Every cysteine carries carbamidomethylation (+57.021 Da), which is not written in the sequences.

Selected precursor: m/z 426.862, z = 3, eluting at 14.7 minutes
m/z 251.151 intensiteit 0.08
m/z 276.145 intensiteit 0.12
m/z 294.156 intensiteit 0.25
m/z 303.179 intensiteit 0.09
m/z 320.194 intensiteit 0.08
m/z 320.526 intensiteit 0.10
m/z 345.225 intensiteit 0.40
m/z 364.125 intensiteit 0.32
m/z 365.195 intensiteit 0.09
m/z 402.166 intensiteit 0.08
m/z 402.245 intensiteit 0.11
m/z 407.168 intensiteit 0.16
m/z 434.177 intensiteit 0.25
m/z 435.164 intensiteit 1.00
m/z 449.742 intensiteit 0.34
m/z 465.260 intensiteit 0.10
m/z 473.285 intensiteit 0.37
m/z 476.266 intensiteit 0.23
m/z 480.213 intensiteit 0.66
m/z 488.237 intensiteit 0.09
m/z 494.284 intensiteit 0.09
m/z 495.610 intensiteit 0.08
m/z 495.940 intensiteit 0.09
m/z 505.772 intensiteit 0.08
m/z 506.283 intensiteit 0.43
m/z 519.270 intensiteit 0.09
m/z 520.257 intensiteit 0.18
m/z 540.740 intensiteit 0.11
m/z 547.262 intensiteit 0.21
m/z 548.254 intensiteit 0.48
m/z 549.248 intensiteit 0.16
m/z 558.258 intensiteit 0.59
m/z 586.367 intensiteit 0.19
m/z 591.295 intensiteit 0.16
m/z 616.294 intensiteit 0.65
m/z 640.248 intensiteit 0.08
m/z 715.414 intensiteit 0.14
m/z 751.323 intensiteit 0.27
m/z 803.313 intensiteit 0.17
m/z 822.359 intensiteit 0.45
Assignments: y3 +VAR (345.23) | y4 +M (476.27) | y5 +D (591.30) | y6 +C (751.32) | y7 +A (822.36) | y8(2+) +H (480.21) | y10(2+) +GV (558.26) | b7 (803.31) | y10-H2O(2+) (549.25) | internal GVH (294.16) | internal GVHA (365.20)
Candidates, best first:
1) YGVHACDMVAR, 99%
Modified residues: only the fixed ones; Chemical formula: C53H83N17O16S2; Calculated mass: 1277.5645 Da; Matched intensity: 36%; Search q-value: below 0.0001; Protein's organism: Myxococcus xanthus
Another precursor seems to contribute: AKQHLIGTHEIGLQR, charge 4, m/z 425.99; its peaks: y2 (303.18) | b4 (465.26) | y4 (473.29) | y5 (586.37) | y6 (715.41)

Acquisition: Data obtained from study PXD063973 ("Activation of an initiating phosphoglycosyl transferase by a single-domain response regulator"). Sample origin: Myxococcus xanthus DK 1622. Sample details: strain: DK1622 background; material: cells. Proteolysis was carried out with trypsin. MS2 spectra: HCD, acquired on Orbitrap Exploris 480.